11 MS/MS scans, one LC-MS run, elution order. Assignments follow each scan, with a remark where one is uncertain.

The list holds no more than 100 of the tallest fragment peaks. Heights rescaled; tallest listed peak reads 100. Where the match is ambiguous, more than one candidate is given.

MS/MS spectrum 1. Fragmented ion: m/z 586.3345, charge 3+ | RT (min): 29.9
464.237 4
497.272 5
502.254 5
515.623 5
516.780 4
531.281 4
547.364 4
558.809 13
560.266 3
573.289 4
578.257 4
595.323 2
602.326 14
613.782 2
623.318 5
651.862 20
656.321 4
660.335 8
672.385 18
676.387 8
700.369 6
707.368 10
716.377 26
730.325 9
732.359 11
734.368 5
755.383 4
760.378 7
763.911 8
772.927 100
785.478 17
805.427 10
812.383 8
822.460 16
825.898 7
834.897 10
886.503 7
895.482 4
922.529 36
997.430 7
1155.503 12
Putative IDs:
  LVLEVSH[+57.0215]HLGQNVVR, 70%
  another sequence or form, 30%
What each peak is: 502.254 -> internal H[+57.0215]HLG, 515.623 -> y13+++, 558.809 -> y9++, 602.326 -> y10++, 651.862 -> y11++, 672.385 -> y6, 716.377 -> y12++, 772.927 -> y13++, 822.460 -> y14++, 922.529 -> y8

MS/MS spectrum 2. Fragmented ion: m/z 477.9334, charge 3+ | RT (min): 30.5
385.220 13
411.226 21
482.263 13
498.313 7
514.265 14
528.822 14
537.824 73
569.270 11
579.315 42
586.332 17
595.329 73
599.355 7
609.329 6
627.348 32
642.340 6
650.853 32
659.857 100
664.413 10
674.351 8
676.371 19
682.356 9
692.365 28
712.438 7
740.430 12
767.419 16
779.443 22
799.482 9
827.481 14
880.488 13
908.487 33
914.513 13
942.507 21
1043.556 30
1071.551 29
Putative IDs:
  LEDLRIP[+15.9949]PAYTK, 75%
  another sequence or form, 25%
What each peak is: 385.220 -> internal DLR, 411.226 -> y3, 482.263 -> y4, 514.265 -> internal EDLR, 528.822 -> y9-H2O++, 537.824 -> y9++, 579.315 -> y5, 586.332 -> y10-H2O++, 595.329 -> y10++, 599.355 -> a5, 627.348 -> b5, 650.853 -> y11-H2O++, 659.857 -> y11++, 674.351 -> y6-H2O, 692.365 -> y6, 712.438 -> a6, 740.430 -> b6

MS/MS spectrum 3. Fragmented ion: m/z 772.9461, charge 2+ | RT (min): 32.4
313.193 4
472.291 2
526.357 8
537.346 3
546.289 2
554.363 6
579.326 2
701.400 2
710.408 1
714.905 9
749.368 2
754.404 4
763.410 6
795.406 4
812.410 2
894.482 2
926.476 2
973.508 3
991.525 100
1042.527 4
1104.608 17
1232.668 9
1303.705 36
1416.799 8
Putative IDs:
  KIAQIPVSEAYLGR, 99%
What each peak is: 537.346 -> b5-NH3, 554.363 -> b5, 579.326 -> y5, 795.406 -> y7, 894.482 -> y8, 973.508 -> y9-H2O, 991.525 -> y9, 1104.608 -> y10, 1232.668 -> y11, 1303.705 -> y12, 1416.799 -> y13

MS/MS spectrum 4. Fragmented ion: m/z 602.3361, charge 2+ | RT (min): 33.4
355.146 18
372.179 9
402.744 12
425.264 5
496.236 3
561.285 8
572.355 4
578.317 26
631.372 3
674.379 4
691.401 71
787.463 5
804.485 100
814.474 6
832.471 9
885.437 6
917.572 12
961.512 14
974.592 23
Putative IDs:
  DNGLLLH[+15.9949]IHR, 70%
  another sequence or form, 30%
What each peak is: 402.744 -> y6++, 425.264 -> y3, 496.236 -> b5-NH3, 561.285 -> y4-NH3, 578.317 -> y4, 674.379 -> y5-NH3, 691.401 -> y5, 787.463 -> y6-NH3, 804.485 -> y6, 917.572 -> y7, 974.592 -> y8

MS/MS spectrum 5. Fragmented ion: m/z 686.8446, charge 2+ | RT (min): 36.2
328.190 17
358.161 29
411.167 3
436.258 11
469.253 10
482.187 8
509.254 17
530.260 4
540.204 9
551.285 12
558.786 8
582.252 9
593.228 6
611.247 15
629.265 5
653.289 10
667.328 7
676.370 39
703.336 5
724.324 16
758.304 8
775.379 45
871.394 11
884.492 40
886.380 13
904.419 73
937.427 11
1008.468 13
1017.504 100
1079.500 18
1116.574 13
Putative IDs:
  [+27.9949]-DLVIESHDAAFK, 80%
  another sequence or form, 20%
What each peak is: 328.190 -> a3, 411.167 -> internal SHDA, 436.258 -> y4, 509.254 -> y9++, 551.285 -> y5, 558.786 -> y10++, 667.328 -> b6-H2O, 775.379 -> y7, 904.419 -> y8, 937.427 -> b8, 1008.468 -> b9, 1017.504 -> y9, 1079.500 -> b10, 1116.574 -> y10

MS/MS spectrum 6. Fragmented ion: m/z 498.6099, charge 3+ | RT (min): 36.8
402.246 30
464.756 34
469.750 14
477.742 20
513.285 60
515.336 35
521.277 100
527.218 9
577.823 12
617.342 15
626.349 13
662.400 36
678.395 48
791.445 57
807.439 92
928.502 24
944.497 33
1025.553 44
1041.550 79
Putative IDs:
  EIPLP[+15.9949]HEFILNR, 65%
  EIPLPH[+15.9949]EFILNR, 5%
  another sequence or form, 30%
Too few site-determining ions to place the modification firmly.
What each peak is under the best match: 402.246 -> y3, 464.756 -> y7++, 515.336 -> y4, 521.277 -> y8++, 577.823 -> y9++, 617.342 -> y10-H2O++, 626.349 -> y10++, 662.400 -> y5, 791.445 -> y6, 928.502 -> y7, 1041.550 -> y8

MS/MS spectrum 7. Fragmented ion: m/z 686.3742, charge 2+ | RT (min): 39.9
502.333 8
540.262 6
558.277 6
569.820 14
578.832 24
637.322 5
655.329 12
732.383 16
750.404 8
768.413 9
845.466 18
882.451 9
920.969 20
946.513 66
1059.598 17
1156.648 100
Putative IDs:
  SQPLTIS[+27.9949]DLIEK, 85%
  another sequence or form, 15%
What each peak is: 502.333 -> y4, 569.820 -> y10-H2O++, 578.832 -> y10++, 655.329 -> internal PLTIS[+27.9949]D, 732.383 -> y6, 845.466 -> y7, 946.513 -> y8, 1059.598 -> y9, 1156.648 -> y10

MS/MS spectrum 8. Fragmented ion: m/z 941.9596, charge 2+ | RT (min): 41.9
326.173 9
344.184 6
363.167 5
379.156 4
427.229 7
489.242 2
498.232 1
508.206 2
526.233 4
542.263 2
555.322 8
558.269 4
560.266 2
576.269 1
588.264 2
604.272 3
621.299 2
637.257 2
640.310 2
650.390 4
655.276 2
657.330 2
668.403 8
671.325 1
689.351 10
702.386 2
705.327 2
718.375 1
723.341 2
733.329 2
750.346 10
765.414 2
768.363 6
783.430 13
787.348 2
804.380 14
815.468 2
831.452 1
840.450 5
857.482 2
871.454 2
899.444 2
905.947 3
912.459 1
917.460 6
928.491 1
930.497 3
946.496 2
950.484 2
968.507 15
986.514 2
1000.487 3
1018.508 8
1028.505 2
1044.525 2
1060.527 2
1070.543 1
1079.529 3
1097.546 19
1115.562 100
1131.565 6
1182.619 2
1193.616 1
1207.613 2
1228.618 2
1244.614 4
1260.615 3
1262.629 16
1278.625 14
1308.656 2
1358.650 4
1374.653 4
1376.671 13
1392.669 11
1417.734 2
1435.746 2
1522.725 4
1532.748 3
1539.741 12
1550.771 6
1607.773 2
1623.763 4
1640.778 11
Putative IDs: no peptide assigned

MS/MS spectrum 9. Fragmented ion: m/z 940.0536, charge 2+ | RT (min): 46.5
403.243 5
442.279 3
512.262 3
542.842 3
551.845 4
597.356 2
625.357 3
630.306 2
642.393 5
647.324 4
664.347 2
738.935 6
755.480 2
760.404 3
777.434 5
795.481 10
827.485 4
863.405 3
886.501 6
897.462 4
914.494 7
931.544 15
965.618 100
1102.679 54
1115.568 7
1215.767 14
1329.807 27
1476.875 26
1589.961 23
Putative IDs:
  W[+3.9949]VLFNLHPLLSIGLPR, 90%
What each peak is: 442.279 -> y4, 512.262 -> internal FNLH, 542.842 -> y10-H2O++, 551.845 -> y10++, 642.393 -> y6, 647.324 -> b5-NH3, 664.347 -> b5, 738.935 -> y13++, 755.480 -> y7, 760.404 -> b6-NH3, 777.434 -> b6, 795.481 -> y14++, 886.501 -> a7, 897.462 -> b7-NH3, 914.494 -> b7, 931.544 -> precursor-NH3++, 965.618 -> y9, 1102.679 -> y10, 1215.767 -> y11, 1329.807 -> y12, 1476.875 -> y13, 1589.961 -> y14

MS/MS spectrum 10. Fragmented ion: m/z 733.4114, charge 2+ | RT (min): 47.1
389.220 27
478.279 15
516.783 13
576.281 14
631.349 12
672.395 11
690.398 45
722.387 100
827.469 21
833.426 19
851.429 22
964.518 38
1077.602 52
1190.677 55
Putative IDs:
  FQILLEPFLW[+31.9898]K, 80%
  another sequence or form, 20%
What each peak is: 389.220 -> b3, 576.281 -> internal PFLW[+31.9898], 722.387 -> y5, 833.426 -> y6-H2O, 851.429 -> y6, 964.518 -> y7, 1077.602 -> y8, 1190.677 -> y9

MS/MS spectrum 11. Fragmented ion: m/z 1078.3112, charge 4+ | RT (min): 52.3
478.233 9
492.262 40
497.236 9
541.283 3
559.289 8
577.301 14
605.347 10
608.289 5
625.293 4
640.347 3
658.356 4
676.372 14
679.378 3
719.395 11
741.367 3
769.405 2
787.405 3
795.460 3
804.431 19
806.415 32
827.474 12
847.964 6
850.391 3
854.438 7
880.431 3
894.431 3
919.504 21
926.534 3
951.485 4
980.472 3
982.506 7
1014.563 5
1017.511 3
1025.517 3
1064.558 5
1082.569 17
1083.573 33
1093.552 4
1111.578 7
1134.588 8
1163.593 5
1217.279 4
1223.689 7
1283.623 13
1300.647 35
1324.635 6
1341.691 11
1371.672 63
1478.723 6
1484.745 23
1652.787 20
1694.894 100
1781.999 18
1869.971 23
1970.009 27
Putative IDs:
  TTFQVVQPINGDPFIGSLETPVTSSPLIAW[+31.9898]YLSNLPGYR, 40%
  another sequence or form, 60%
What each peak is: 478.233 -> b4, 492.262 -> y4, 497.236 -> internal PINGD, 559.289 -> b5-H2O, 577.301 -> b5, 605.347 -> y5, 658.356 -> b6-H2O, 676.372 -> b6, 719.395 -> y6, 787.405 -> b7-NH3, 804.431 -> b7, 806.415 -> y7, 847.964 -> y14++, 919.504 -> y8, 1014.563 -> b9, 1064.558 -> y9-H2O, 1082.569 -> y9, 1083.573 -> y19++, 1111.578 -> b10-NH3, 1283.623 -> b12-NH3, 1300.647 -> b12, 1371.672 -> y11, 1484.745 -> y12, 1694.894 -> y14, 1970.009 -> y17

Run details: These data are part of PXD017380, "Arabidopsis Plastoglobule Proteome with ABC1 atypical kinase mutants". Sample from Arabidopsis thaliana. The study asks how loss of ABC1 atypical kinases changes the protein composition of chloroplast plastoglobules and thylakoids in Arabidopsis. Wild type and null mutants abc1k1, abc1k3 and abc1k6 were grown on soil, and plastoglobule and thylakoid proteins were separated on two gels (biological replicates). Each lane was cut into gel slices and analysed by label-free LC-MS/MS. Thylakoids pelleted from leaf homogenate; plastoglobules released by sonication and floated on sucrose, lyophilized; SDS-PAGE, lanes cut into 7 or 9 slices, in-gel trypsin digestion; label-free nano-LC-MS/MS on Q Exactive. Sample conditions: strain: Col-0; time: 2.5 weeks growth; medium: soil, 16 hour photoperiod. Proteins were digested with trypsin. Instrument | Q Exactive.